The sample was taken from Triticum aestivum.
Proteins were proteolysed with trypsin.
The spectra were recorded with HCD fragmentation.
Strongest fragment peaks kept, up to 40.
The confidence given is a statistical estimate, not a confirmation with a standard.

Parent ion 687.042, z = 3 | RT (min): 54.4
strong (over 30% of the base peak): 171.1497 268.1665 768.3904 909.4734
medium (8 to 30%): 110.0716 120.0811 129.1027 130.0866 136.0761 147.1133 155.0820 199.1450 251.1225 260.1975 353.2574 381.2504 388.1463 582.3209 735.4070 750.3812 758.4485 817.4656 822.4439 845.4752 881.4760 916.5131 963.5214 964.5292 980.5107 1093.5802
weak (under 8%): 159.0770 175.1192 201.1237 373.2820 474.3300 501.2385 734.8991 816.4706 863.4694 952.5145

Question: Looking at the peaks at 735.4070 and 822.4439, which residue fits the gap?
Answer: A gap of 87.0369 fits serine (S), residue mass 87.0320.

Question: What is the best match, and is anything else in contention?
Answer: VVPGLIGGSADLASSNM(ox)TLLK - 99%

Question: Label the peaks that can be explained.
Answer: 147.1133 -> y1 | 260.1975 -> y2 | 373.2820 -> y3 | 474.3300 -> y4 | 735.4070 -> y6 | 822.4439 -> y7 | 909.4734 -> y8 | 980.5107 -> y9 | 199.1450 -> b2 | 129.1027 -> y1-H2O | 130.0866 -> y1-NH3 | 845.4752 -> y8-CH4SO | 916.5131 -> y9-CH4SO | 171.1497 -> a2 | 268.1665 -> internal PGL | 381.2504 -> internal PGLI

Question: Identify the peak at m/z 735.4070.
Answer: Identity of m/z 735.4070: y6 - the last 6 residues (NMTLLK), charge 1+.

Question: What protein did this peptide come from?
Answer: transketolase (LOC123165497, A0A3B6TID0), residues 452 to 472 (other genes whose proteins hold it: 3).

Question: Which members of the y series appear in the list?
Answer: y1, y2, y3, y4, y6, y7, y8 and y9.

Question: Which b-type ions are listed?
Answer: b2.